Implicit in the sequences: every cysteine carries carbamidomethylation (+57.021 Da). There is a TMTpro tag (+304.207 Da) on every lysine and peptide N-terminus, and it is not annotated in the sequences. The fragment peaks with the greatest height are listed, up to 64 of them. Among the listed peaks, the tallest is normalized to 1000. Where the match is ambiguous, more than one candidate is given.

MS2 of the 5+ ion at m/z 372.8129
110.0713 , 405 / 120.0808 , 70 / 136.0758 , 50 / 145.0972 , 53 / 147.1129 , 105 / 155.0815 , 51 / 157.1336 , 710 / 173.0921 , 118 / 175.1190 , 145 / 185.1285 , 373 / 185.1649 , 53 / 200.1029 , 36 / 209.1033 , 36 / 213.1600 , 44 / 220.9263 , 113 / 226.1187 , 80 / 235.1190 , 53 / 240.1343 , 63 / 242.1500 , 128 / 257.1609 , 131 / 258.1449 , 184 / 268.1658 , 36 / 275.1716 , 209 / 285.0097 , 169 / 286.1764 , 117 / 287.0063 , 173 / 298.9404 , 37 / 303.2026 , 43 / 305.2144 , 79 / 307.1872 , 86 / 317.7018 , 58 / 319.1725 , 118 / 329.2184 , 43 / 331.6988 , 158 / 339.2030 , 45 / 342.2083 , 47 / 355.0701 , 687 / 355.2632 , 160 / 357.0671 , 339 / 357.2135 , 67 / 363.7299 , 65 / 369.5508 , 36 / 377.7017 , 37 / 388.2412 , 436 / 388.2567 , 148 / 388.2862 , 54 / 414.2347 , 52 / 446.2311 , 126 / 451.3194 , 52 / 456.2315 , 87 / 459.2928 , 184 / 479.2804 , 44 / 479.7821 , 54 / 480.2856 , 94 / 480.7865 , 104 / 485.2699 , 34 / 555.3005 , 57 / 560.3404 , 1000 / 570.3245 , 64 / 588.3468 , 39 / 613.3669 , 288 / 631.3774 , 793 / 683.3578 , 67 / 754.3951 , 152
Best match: RGGSLPPHAQVHGSR
Probability correct: 0.99
Calculated monoisotopic mass: 1859.0199 Da | Mass error: +4.4 ppm | Bonds covered: 9 of 14 | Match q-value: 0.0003 | Protein match: Basement membrane-specific heparan sulfate proteoglycan core protein (Hspg2, E9PZ16) | Taxon: Mus musculus | Observed mass: 1859.028 Da | Residues the ladder does not order: R1-S4, G13-S14
Ions assigned:
  110.0713 immonium H
  175.1190 y_1
  305.2144 tag ion
  319.1725 y_3
  331.6988 b_4++
  369.5508 b_8+++
  377.7017 y_7++
  388.2412 b_5++
  446.2311 y_8++
  456.2315 y_4
  555.3005 y_5
  683.3578 y_6
  754.3951 y_7

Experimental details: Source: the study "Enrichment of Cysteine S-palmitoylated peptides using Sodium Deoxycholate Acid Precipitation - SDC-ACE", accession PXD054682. Organisms in this study: Acyrthosiphon pisum and Mus musculus. Proteins were proteolysed with trypsin. MS2 fragmentation method: HCD.